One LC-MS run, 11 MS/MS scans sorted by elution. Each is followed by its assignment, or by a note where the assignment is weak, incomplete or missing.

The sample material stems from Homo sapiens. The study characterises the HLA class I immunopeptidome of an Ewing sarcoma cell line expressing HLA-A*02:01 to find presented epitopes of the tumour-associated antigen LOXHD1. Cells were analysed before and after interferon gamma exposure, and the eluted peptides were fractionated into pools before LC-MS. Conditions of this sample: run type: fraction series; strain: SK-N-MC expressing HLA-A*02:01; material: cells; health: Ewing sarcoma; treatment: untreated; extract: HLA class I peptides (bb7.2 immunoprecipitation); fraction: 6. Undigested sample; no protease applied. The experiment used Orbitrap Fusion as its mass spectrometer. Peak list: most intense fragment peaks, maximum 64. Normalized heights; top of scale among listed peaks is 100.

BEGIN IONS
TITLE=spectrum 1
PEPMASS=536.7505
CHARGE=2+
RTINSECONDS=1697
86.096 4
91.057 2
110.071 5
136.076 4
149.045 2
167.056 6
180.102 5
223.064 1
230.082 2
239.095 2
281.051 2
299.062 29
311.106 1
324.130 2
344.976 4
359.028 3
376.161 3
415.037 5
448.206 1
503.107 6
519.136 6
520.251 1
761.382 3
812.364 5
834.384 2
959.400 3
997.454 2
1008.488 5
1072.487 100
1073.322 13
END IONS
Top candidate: LM(ox)GEHIHYG
Match confidence: probable, 90%
Formula: C47H69N13O14S
Explained intensity: 57%
Bond coverage: 5 of 8
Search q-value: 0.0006
Protein match: Cbp/p300-interacting transactivator 2 (CITED2, Q99967)
Species: Homo sapiens
Residues whose order the peaks leave open: G3-I6
Identified fragments:
86.096 Imm-L/I
110.071 Imm-H
136.076 Imm-Y
376.161 y3
520.251 b5-CH4SO
812.364 y7
834.384 b7
959.400 y8
997.454 b8
1072.487 precursor

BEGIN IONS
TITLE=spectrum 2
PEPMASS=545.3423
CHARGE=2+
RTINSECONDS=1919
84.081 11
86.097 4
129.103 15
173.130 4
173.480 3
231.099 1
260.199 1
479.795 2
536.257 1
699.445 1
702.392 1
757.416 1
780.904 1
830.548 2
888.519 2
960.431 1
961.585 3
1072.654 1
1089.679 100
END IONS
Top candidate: KMVTEIKKI
Match confidence: probable, 90%
Formula: C49H92N12O13S
Explained intensity: 80%
Bond coverage: 5 of 8
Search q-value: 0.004
Protein match: GMP synthase [glutamine-hydrolyzing] (GMPS, P49915)
Species: Homo sapiens
Residues whose order the peaks leave open: V3-I6
Identified fragments:
84.081 Imm-K-NH3
86.097 Imm-L/I
260.199 y2
479.795 b8++
702.392 b6
830.548 y7
961.585 y8
1089.679 precursor

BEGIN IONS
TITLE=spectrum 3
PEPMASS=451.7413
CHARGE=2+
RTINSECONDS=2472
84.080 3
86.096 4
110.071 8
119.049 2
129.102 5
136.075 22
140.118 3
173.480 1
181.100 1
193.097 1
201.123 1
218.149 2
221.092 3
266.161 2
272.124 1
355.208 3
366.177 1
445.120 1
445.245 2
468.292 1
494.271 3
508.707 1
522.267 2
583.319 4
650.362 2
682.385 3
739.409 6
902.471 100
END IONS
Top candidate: YGVDLHKA
Match confidence: confident, 99%
Formula: C41H63N11O12
Explained intensity: 88%
Bond coverage: 6 of 7
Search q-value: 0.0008
Protein match: Protein 4.1 (EPB41, P11171)
Species: Homo sapiens
Residues whose order the peaks leave open: K7-A8
Identified fragments:
84.080 Imm-K-NH3
86.096 Imm-L/I
110.071 Imm-H
136.075 Imm-Y
193.097 a2
201.123 y2-NH3
218.149 y2
221.092 b2
272.124 internal GVD
355.208 y3
366.177 internal DLH
468.292 y4
494.271 internal DLHK
583.319 y5
682.385 y6
739.409 y7
902.471 precursor

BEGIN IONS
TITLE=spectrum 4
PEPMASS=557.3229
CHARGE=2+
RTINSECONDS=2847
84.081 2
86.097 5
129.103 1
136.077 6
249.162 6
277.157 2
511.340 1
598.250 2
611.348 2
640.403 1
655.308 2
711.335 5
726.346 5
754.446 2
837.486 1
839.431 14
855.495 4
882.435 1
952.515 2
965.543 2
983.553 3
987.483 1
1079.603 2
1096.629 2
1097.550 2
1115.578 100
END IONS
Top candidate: RLLQQNTQL
Match confidence: possible, 50%
Other contenders: other (possible, 50%)
Identified fragments:
86.097 Imm-L/I
511.340 b4

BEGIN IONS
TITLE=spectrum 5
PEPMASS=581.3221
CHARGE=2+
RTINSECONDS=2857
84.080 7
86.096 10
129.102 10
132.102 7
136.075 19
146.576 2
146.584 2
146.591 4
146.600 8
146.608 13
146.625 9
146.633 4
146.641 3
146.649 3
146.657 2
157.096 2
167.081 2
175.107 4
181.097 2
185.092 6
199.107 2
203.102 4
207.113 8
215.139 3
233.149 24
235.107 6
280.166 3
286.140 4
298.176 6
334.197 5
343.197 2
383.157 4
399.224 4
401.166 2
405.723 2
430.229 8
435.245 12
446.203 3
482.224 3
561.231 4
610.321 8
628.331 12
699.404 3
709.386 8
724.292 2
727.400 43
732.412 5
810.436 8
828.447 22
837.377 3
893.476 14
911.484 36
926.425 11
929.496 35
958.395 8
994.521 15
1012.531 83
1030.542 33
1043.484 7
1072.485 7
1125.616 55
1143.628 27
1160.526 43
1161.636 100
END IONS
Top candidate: KVDSPTVTTTL
Match confidence: confident, 99%
Formula: C50H88N12O19
Explained intensity: 63%
Bond coverage: 7 of 10
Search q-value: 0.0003
Protein match: Kinesin light chain 1 (KLC1, Q07866)
Species: Homo sapiens
Residues whose order the peaks leave open: K1-D3, P5-T6
Identified fragments:
84.080 Imm-K-NH3
86.096 Imm-L/I
132.102 y1
157.096 internal SP-CO
167.081 internal SP-H2O
175.107 internal TT-CO
181.097 internal PT-H2O
185.092 internal SP
199.107 internal PT
203.102 internal TT
215.139 y2-H2O
233.149 y2
280.166 internal PTV-H2O
286.140 internal SPT
298.176 internal PTV
334.197 y3
343.197 b3
399.224 internal PTVT
401.166 internal DSPT
405.723 b8-H2O++
430.229 b4
435.245 y4
610.321 b6-H2O
628.331 b6
699.404 a7
709.386 b7-H2O
727.400 b7
732.412 y7
810.436 b8-H2O
828.447 b8
911.484 b9-H2O
929.496 b9
1012.531 b10-H2O
1030.542 b10
1161.636 precursor

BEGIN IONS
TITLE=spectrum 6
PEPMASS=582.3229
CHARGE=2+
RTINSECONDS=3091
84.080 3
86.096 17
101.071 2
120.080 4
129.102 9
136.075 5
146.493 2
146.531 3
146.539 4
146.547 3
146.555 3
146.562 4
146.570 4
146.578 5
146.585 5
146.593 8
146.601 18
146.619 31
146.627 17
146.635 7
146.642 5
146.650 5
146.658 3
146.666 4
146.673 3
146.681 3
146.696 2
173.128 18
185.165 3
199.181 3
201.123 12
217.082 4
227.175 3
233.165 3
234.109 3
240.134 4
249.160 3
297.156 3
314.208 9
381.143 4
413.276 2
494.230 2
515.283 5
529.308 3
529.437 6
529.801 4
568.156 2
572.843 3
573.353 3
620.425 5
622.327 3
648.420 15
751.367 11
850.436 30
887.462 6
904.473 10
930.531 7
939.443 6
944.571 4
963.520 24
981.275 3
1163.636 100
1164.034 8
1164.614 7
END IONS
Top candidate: SLIVEKIM(ox)QS
Match confidence: confident, 99%
Formula: C50H90N12O17S
Explained intensity: 49%
Bond coverage: 8 of 9
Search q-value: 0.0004
Protein match: 60 kDa heat shock protein, mitochondrial (HSPD1, P10809)
Species: Homo sapiens
Residues whose order the peaks leave open: S1-L2
Identified fragments:
84.080 Imm-K-NH3
86.096 Imm-L/I
101.071 Imm-Q
173.128 a2
201.123 b2
217.082 y2-NH3
234.109 y2
314.208 b3
381.143 y3
413.276 b4
494.230 y4
529.801 b9++
622.327 y5
751.367 y6
850.436 y7
930.531 b8
963.520 y8
1163.636 precursor

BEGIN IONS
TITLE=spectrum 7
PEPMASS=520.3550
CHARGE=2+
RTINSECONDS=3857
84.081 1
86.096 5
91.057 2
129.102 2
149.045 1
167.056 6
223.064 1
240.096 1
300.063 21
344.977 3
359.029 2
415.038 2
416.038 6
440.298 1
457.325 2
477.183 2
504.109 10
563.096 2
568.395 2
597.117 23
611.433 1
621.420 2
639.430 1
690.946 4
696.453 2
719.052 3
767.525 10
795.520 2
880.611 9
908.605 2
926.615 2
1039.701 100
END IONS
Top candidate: RLLGKAGVLL
Match confidence: probable, 90%
Formula: C48H90N14O11
Explained intensity: 59%
Bond coverage: 6 of 9
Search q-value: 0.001
Protein match: Thioredoxin domain-containing protein 16 (TXNDC16, Q9P2K2)
Species: Homo sapiens
Residues whose order the peaks leave open: R1-G4
Identified fragments:
84.081 Imm-K-NH3
86.096 Imm-L/I
440.298 b4
568.395 b5
611.433 a6
621.420 b6-H2O
639.430 b6
696.453 b7
767.525 a8
795.520 b8
880.611 a9
908.605 b9
1039.701 precursor

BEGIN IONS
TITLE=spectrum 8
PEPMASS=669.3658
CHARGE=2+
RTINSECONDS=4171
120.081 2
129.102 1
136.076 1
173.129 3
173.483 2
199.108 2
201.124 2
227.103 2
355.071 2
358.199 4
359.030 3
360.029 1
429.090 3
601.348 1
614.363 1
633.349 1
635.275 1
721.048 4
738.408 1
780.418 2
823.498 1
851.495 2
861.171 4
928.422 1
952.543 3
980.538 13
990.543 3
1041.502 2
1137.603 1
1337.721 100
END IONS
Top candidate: SLFPRHIEPEL
Match confidence: confident, 99%
Formula: C62H96N16O17
Explained intensity: 80%
Bond coverage: 6 of 10
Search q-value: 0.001
Protein match: Vacuolar fusion protein CCZ1 homolog (CCZ1, P86791)
Species: Homo sapiens
Residues whose order the peaks leave open: S1-L2, P4-R5, P9-L11
Identified fragments:
120.081 Imm-F
173.129 a2
201.124 b2
358.199 y3
601.348 b5
738.408 b6
823.498 a7
851.495 b7
952.543 a8
980.538 b8
990.543 y8
1137.603 y9
1337.721 precursor

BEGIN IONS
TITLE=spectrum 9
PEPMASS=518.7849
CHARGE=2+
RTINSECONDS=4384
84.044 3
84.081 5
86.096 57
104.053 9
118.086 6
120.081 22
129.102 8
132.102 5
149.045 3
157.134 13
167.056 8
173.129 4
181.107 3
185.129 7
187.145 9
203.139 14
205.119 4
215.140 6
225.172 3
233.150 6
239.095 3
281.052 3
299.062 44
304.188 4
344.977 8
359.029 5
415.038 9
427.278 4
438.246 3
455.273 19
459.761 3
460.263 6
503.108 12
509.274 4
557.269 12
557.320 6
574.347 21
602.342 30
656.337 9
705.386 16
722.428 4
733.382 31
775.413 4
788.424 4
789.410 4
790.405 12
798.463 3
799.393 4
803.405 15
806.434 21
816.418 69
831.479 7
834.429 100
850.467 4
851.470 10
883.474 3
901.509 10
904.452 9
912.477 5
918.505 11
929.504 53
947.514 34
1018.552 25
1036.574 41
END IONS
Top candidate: RLGQFMTLA
Match confidence: confident, 99%
Formula: C46H77N13O12S
Explained intensity: 59%
Bond coverage: 5 of 8
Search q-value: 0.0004
Protein match: Stanniocalcin-2 (STC2, O76061)
Species: Homo sapiens
Residues whose order the peaks leave open: R1-Q4
Identified fragments:
84.044 Imm-Q-NH3
86.096 Imm-L/I
104.053 Imm-M
120.081 Imm-F
185.129 y2-H2O
187.145 internal TL-CO
203.139 y2
215.140 internal TL
304.188 y3
427.278 a4
438.246 b4-NH3
455.273 b4
574.347 a5
602.342 b5
705.386 a6
733.382 b6
806.434 a7
816.418 b7-H2O
834.429 b7
929.504 b8-H2O
947.514 b8

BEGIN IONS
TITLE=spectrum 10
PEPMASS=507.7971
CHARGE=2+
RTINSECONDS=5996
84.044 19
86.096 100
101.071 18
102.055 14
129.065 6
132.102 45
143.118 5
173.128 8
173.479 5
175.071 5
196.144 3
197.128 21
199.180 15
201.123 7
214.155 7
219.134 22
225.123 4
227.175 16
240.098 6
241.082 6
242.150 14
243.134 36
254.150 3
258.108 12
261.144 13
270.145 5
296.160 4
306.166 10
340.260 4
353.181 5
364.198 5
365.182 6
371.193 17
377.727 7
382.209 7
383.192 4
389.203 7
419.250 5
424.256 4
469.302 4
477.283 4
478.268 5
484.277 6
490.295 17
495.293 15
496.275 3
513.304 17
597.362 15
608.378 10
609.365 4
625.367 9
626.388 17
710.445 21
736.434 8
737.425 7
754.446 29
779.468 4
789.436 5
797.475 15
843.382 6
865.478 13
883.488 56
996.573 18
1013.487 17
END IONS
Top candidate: QLASLLQEI
Match confidence: confident, 99%
Formula: C45H79N11O15
Explained intensity: 70%
Bond coverage: 5 of 8
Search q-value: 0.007
Protein match: Serine/threonine-protein kinase SMG1 (SMG1, Q96Q15)
Species: Homo sapiens
Residues whose order the peaks leave open: Q1-L2, A3-L5
Identified fragments:
84.044 Imm-E-H2O
86.096 Imm-L/I
101.071 a1
102.055 Imm-E
132.102 y1
173.128 internal SL-CO
199.180 internal LL-CO
201.123 internal SL
214.155 a2
225.123 b2-NH3
227.175 internal LL
240.098 internal QE-H2O
242.150 b2
243.134 y2-H2O
258.108 internal QE
261.144 y2
296.160 b3-NH3
371.193 y3-H2O
382.209 b4-H2O
383.192 b4-NH3
389.203 y3
484.277 y4-H2O
495.293 b5-H2O
496.275 b5-NH3
513.304 b5
597.362 y5-H2O
608.378 b6-H2O
609.365 b6-NH3
626.388 b6
736.434 b7-H2O
737.425 b7-NH3
754.446 b7
865.478 b8-H2O
883.488 b8

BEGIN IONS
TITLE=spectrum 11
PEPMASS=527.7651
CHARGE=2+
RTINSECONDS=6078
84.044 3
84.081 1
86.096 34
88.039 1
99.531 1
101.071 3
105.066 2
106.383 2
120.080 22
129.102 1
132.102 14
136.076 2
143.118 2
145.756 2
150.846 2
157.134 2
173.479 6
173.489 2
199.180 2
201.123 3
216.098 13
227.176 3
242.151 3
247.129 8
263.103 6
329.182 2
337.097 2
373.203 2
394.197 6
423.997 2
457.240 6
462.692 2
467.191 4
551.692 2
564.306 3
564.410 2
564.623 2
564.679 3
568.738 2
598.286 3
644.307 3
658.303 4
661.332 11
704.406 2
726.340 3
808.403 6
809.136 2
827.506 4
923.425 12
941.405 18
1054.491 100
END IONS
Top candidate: SQIQGFFDI
Match confidence: confident, 99%
Formula: C49H71N11O15
Explained intensity: 46%
Bond coverage: 6 of 8
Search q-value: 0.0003
Residues whose order the peaks leave open: S1-Q2, G5-F6
Identified fragments:
84.044 Imm-Q-NH3
86.096 Imm-L/I
88.039 Imm-D
101.071 Imm-Q
120.080 Imm-F
132.102 y1
216.098 b2
242.151 internal QI
247.129 y2
263.103 internal FD
329.182 b3
394.197 y3
457.240 b4
467.191 internal GFFD
598.286 y5
644.307 b6-NH3
661.332 b6
726.340 y6
808.403 b7
923.425 b8